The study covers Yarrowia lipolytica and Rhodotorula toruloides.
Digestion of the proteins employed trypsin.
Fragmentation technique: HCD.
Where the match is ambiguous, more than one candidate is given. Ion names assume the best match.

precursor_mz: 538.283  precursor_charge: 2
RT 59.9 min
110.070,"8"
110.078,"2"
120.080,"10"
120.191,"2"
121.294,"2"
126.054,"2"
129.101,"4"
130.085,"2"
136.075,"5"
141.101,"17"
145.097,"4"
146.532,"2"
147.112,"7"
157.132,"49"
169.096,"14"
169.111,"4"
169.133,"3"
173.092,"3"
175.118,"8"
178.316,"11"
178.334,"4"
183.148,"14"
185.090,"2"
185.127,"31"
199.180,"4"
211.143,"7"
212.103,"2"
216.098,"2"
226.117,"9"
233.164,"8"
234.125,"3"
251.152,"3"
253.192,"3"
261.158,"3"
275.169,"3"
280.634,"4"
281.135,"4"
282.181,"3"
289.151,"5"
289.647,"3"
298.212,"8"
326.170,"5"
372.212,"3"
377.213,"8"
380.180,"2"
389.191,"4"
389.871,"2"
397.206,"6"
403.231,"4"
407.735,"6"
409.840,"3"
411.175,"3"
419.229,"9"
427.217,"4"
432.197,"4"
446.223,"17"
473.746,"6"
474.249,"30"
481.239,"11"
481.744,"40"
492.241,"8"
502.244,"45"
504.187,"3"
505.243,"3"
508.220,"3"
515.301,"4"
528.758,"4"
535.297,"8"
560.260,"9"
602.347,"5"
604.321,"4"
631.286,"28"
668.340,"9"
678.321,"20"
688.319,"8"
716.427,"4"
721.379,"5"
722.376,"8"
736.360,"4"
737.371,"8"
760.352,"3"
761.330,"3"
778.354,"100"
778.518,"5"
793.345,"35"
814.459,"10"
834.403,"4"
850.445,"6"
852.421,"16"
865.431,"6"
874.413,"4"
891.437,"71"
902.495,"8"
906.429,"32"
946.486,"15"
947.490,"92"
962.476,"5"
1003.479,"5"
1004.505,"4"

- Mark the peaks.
  120.080  imm F
129.101  y1-H2O
130.085  y1-NH3
147.112  y1
157.132  a2
185.127  b2
275.169  y2
298.212  b3
403.231  y3
446.223  y6++
504.187  FC[Nethylmaleimide]Q internal
631.286  y4
761.330  y5-NH3
778.354  y5
874.413  y6-NH3
891.437  y6
1004.505  y7

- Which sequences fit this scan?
  ALIFC[Nethylmaleimide]QQK
How sure: confident, 99%

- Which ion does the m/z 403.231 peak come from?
  You are looking at y3 at m/z 403.231, which corresponds to the last 3 residues (QQK), charge 1+.

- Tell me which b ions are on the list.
  b2 and b3.

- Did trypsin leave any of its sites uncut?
  It has none.